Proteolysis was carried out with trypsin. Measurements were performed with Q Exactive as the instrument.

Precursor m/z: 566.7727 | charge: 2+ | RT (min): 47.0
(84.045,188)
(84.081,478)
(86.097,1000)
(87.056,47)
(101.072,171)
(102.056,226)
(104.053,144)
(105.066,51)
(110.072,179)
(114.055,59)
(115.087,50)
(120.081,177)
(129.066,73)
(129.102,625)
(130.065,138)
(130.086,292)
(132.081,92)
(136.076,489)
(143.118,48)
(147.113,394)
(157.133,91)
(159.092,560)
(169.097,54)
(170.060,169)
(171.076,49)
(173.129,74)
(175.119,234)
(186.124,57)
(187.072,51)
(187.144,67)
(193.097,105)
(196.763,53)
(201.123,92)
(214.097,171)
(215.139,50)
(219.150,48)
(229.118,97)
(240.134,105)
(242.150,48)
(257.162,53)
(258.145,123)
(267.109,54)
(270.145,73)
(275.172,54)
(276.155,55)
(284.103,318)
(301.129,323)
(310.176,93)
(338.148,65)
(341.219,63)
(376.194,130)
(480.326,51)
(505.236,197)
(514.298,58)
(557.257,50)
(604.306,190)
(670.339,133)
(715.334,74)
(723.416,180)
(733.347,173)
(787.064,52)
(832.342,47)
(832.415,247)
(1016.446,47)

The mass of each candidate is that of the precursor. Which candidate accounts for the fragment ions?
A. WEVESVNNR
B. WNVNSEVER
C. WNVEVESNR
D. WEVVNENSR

It is C, WNVEVESNR. Number of matched b and y ions: 1 for A, 4 for B, 7 for C and 3 for D.

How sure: almost certain
Ions assigned:
- 84.045: immonium E-H2O
- 87.056: immonium N
- 102.056: immonium E
- 159.092: immonium W
- 175.119: y1
- 284.103: b2-NH3
- 301.129: b2
- 376.194: y3
- 505.236: y4
- 604.306: y5
- 715.334: y6-H2O
- 733.347: y6
- 832.415: y7